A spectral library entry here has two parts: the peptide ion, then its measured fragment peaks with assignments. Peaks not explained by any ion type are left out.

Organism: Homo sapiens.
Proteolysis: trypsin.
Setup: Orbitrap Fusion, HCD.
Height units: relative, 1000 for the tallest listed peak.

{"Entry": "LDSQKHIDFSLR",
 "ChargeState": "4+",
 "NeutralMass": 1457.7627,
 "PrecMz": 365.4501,
 "mz": [101.072, 110.072, 120.082, 158.093, 175.072, 175.120, 201.124, 203.067, 229.120, 288.205, 375.235, 522.304, 637.335, 750.408],
 "y": [96, 275, 1000, 80, 135, 501, 153, 58, 70, 305, 330, 260, 265, 104],
 "assignment": ["Imm-Q", "Imm-H", "Imm-F", "y1-NH3", "int DS-CO", "y1", "a2", "int DS", "b2", "y2", "y3", "y4", "y5", "y6"]}
ID confidence: high

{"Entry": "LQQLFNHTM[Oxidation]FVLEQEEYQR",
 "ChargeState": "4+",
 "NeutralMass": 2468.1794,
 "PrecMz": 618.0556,
 "mz": [175.120, 215.139, 225.125, 240.098, 241.082, 242.151, 243.134, 257.128, 258.108, 259.093, 286.153, 292.129, 303.178, 353.182, 370.210, 417.692, 449.215, 466.242, 577.273, 595.284, 706.320, 724.329, 834.376, 835.359, 852.388, 963.417, 964.405, 981.426, 1114.537, 1375.694],
 "y": [801, 159, 195, 357, 263, 575, 214, 86, 163, 117, 437, 116, 276, 86, 221, 86, 103, 907, 139, 1000, 267, 992, 114, 547, 590, 104, 85, 274, 297, 154],
 "assignment": ["y1", "int LE-CO", "b2-NH3", "int EQ-H2O", "int EE-H2O", "b2", "int LE", "int QQ", "int EQ", "int EE", "y2-NH3", "int YQ", "y2", "b3-NH3", "b3", "y6-H2O++", "y3-NH3", "y3", "y4-H2O", "y4", "y5-H2O", "y5", "y6-H2O", "y6-NH3", "y6", "y7-H2O", "y7-NH3", "y7", "y17++", "b11"]}
ID confidence: high

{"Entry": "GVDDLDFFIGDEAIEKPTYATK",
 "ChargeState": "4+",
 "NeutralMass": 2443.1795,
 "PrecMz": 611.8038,
 "mz": [173.056, 201.088, 201.125, 203.067, 229.120, 230.151, 231.062, 235.109, 240.136, 245.077, 248.162, 258.146, 263.103, 267.149, 272.125, 286.141, 295.146, 302.099, 314.173, 316.115, 319.199, 344.148, 373.136, 387.150, 459.175, 482.263, 500.238, 583.313, 615.268, 680.364, 711.862, 762.336, 768.405, 808.453, 909.406, 919.496, 937.502, 1050.587, 1121.631, 1422.717],
 "y": [313, 239, 238, 135, 274, 99, 243, 240, 244, 169, 358, 82, 245, 207, 107, 105, 152, 483, 94, 215, 144, 251, 619, 101, 297, 154, 83, 82, 233, 1000, 121, 184, 122, 438, 128, 181, 657, 277, 280, 116],
 "assignment": ["int GD", "int EA", "int DL-CO", "int DD-CO", "int DL", "y2-H2O", "int DD", "int YA", "int EK-H2O", "int DE", "y2", "int EK", "int DF", "int FF-CO", "b3", "int IGD", "int FF", "int GDE", "int EAI", "int DEA", "y3", "int DDL", "int GDEA", "b4", "int DDLD", "y4", "b5", "y5", "b6", "y6", "y13++", "b7", "y14++", "y7", "b8", "y8-H2O", "y8", "y9", "y10", "y13"]}
ID confidence: high

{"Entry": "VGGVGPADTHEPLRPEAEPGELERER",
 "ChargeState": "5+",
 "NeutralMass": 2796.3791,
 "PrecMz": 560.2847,
 "mz": [214.119, 226.119, 230.635, 271.141, 284.125, 341.146, 351.699, 484.747, 493.259, 593.312, 636.326, 682.012, 682.349, 706.346, 715.696, 754.039, 777.719, 810.070, 829.077, 880.948, 889.463, 945.477],
 "y": [664, 218, 91, 165, 227, 212, 228, 84, 1000, 769, 418, 514, 715, 289, 849, 889, 816, 707, 897, 116, 244, 95],
 "assignment": ["b3", "int GPA", "y3++", "int GGVG", "int PAD", "int GPAD", "y5++", "y8-NH3++", "y8++", "y15+++", "y16+++", "y17+++", "y17+++ isotope", "y12++", "y18+++", "y19+++", "y20+++", "y21+++", "y22+++", "y15-NH3++", "y15++", "y16-NH3++"]}
ID confidence: high